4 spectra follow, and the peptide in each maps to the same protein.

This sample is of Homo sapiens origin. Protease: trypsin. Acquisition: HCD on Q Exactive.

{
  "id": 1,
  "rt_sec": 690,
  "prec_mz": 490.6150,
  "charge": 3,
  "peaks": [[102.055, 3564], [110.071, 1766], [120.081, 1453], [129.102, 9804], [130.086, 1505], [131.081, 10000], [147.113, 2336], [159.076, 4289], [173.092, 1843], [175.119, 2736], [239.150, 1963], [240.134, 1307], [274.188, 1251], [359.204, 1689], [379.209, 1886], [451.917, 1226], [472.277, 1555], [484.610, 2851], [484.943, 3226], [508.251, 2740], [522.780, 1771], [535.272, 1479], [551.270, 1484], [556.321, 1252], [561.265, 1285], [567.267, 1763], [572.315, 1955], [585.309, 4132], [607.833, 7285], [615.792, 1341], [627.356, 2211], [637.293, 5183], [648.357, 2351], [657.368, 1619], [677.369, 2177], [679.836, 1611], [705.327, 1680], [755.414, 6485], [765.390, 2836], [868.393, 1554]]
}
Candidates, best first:
1. VRAVNSAGISRPSR [99%]
Matched peaks: 120.081 (b2-NH3++) | 175.119 (y1) | 239.150 (b2-NH3) | 359.204 (y3) | 484.610 (precursor-H2O+++) | 484.943 (precursor-NH3+++) | 522.780 (y10++) | 556.321 (b11++) | 572.315 (y11++) | 585.309 (y5-NH3) | 607.833 (y12++) | 627.356 (b6) | 648.357 (b13++) | 677.369 (y13-NH3++) | 755.414 (b8)

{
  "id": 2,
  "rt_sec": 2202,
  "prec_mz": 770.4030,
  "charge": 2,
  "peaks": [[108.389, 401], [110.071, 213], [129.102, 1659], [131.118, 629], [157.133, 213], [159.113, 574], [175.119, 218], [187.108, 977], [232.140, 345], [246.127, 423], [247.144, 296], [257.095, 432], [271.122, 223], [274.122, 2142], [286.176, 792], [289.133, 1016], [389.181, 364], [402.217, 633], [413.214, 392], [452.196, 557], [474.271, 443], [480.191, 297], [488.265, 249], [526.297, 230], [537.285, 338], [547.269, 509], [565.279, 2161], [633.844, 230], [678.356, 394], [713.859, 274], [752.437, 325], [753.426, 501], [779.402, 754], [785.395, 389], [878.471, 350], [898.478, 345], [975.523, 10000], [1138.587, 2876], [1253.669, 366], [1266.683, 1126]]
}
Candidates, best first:
1. IC[Carbamidomethyl]KYPVTGLFEGR [99%]
Matched peaks: 175.119 (y1) | 232.140 (y2) | 246.127 (a2) | 274.122 (b2) | 289.133 (internal-C[Carbamidomethyl]K) | 402.217 (b3) | 452.196 (internal-C[Carbamidomethyl]KY) | 488.265 (y9++) | 537.285 (a4) | 547.269 (b4-H2O) | 565.279 (b4) | 633.844 (y11++) | 678.356 (y6) | 713.859 (y12++) | 779.402 (y7) | 878.471 (y8) | 975.523 (y9) | 1138.587 (y10) | 1266.683 (y11)

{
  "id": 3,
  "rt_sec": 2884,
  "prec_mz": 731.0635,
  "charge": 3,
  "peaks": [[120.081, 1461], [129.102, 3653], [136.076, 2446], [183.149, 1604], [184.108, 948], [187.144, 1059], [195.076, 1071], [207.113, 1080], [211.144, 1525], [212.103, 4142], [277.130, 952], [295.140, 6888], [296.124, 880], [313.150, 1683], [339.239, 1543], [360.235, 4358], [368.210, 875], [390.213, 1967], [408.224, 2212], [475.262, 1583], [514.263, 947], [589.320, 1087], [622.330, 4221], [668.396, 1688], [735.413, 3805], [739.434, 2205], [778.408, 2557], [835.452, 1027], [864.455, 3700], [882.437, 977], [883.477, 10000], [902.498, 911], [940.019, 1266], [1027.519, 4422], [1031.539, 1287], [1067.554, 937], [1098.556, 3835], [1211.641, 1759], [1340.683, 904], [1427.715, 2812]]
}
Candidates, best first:
1. NPTIPLKSELAYEIFDKGR [99%]
Matched peaks: 120.081 (imm F) | 136.076 (imm Y) | 183.149 (internal-IP-CO) | 184.108 (a2) | 195.076 (b2-NH3) | 211.144 (internal-IP) | 212.103 (b2) | 295.140 (b3-H2O) | 296.124 (b3-NH3) | 313.150 (b3) | 339.239 (internal-PLK) | 360.235 (y3) | 368.210 (y6++) | 408.224 (b4-H2O) | 475.262 (y4) | 514.263 (y8++) | 622.330 (y5) | 668.396 (internal-PLKSEL) | 735.413 (y6) | 778.408 (y13++) | 864.455 (y7) | 883.477 (y15++) | 940.019 (y16++) | 1027.519 (y8) | 1098.556 (y9) | 1211.641 (y10) | 1340.683 (y11) | 1427.715 (y12)

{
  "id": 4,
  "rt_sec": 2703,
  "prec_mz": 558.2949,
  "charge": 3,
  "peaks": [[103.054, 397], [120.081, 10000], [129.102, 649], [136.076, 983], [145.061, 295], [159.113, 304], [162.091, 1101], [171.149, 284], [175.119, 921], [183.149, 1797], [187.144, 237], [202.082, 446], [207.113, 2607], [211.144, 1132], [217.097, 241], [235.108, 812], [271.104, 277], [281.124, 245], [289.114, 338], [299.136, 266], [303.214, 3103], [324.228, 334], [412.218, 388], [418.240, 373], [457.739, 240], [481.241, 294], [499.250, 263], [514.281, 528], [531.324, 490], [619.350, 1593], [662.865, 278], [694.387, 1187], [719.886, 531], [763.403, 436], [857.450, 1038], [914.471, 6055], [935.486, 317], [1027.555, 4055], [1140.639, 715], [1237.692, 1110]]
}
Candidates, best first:
1. FSGGSPILGYYLDKR [99%]
Matched peaks: 120.081 (imm F) | 136.076 (imm Y) | 145.061 (internal-SG) | 175.119 (y1) | 183.149 (internal-PI-CO) | 202.082 (internal-SGG) | 207.113 (a2) | 211.144 (internal-PI) | 217.097 (b2-H2O) | 235.108 (b2) | 289.114 (internal-SGGS) | 299.136 (internal-GGSP) | 303.214 (y2) | 324.228 (internal-PIL) | 418.240 (y3) | 457.739 (y7++) | 514.281 (y8++) | 531.324 (y4) | 619.350 (y10++) | 662.865 (y11++) | 694.387 (y5) | 719.886 (y13++) | 763.403 (y14++) | 857.450 (y6) | 914.471 (y7) | 1027.555 (y8) | 1140.639 (y9) | 1237.692 (y10)

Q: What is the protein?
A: Myomesin-2 (MYOM2, P54296).

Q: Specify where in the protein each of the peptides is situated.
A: ICKYPVTGLFEGR (439-451), VRAVNSAGISRPSR (457-470), FSGGSPILGYYLDKR (736-750), NPTIPLKSELAYEIFDKGR (1013-1031).

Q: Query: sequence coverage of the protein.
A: 61 out of 1465 residues (4%).